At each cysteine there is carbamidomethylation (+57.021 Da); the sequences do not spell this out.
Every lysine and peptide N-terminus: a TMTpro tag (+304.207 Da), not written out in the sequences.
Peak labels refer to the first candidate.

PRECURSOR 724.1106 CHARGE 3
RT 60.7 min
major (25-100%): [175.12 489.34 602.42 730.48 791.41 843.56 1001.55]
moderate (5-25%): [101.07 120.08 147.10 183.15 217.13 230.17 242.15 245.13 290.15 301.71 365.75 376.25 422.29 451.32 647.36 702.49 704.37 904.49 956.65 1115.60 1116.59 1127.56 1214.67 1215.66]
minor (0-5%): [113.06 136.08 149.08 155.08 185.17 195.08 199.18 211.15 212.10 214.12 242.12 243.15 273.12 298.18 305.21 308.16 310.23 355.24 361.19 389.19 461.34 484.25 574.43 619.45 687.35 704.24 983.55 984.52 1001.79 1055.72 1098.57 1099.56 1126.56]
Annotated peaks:
y1 175.12
y2 290.15
y5 647.36
y6 704.37
y7 791.41
y8 904.49
y9 1001.55
y10 1115.60
b1 376.25
b2 489.34
b3 602.42
b4 730.48
b5 843.56
b6 956.65
b7 1055.72
y2-NH3 273.12
y6-NH3 687.35
y9-NH3 984.52
a2 461.34
a3 574.43
a4 702.49
internal GP 155.08
internal PL-CO 183.15
internal PL 211.15
internal NP 212.10
internal VN 214.12
internal PF-CO 217.13
internal SGP 242.12
internal LQ 242.15
internal PF 245.13
internal PLS 298.18
internal ILQ 355.24
internal SGPF 389.19
immonium Q 101.07
immonium F 120.08
cleaved tag 305.21
y10 13C 1116.59
Call: AILQLLVNPLSGPFIDR - fairly confident
Calculated monoisotopic mass: 2169.2846 Da
Precursor mass error: +11.7 ppm
Cleavages seen: 14 of 16
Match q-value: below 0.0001
Protein match: Vesicular acetylcholine transporter (Slc18a3, O35304)
Species: Mus musculus
Measured neutral mass: 2169.310 Da

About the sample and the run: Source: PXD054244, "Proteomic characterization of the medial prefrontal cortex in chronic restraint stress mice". Species: Mus musculus. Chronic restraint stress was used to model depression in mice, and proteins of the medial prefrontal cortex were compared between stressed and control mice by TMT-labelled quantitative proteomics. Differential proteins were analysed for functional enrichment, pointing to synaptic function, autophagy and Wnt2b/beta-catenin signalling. Sample conditions: material: medial prefrontal cortex. The digestion used trypsin. Measurements were performed with Orbitrap Fusion Lumos as the instrument.